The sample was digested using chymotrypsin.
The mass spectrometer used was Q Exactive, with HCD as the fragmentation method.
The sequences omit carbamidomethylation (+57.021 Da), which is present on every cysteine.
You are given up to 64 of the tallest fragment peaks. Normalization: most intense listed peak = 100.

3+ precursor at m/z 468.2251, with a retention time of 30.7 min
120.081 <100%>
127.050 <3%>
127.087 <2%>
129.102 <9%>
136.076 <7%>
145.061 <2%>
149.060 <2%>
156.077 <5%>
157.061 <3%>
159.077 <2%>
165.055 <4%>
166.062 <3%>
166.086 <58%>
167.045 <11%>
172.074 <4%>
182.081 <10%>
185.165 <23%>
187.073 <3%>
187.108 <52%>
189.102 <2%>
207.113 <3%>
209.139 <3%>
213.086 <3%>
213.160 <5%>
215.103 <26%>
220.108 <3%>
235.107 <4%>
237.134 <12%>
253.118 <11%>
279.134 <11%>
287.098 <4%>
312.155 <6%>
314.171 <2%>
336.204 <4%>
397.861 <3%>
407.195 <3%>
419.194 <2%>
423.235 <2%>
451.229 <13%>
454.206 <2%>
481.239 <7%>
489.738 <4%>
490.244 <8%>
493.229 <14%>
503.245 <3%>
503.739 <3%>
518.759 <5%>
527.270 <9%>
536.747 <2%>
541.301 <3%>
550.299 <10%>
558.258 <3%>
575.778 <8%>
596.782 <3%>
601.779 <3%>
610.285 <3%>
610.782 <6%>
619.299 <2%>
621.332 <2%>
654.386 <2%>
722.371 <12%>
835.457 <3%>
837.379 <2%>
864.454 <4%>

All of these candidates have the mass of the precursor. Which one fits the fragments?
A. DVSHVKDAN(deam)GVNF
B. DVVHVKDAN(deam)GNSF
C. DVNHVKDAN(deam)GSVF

It is B, DVVHVKDAN(deam)GNSF. Matched fragment ions of the b and y series: 3 for A, 11 for B and 3 for C.

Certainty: near certain
Ions assigned: imm. F 120.08, internal DA-CO 159.08, y1 166.09, internal DA 187.07, a2 187.11, internal VH-CO 209.14, b2 215.10, y2-H2O 235.11, internal VH 237.13, y2 253.12, internal N(deam)GN 287.10, b3 314.17, internal VVH 336.20, a4 423.24, b4 451.23, b9-H2O 2+ 481.24, b9 2+ 490.24, b10 2+ 518.76, b5 550.30, b11 2+ 575.78, b12-H2O 2+ 610.29, b12-NH3 2+ 610.78, b12 2+ 619.30, b8 864.45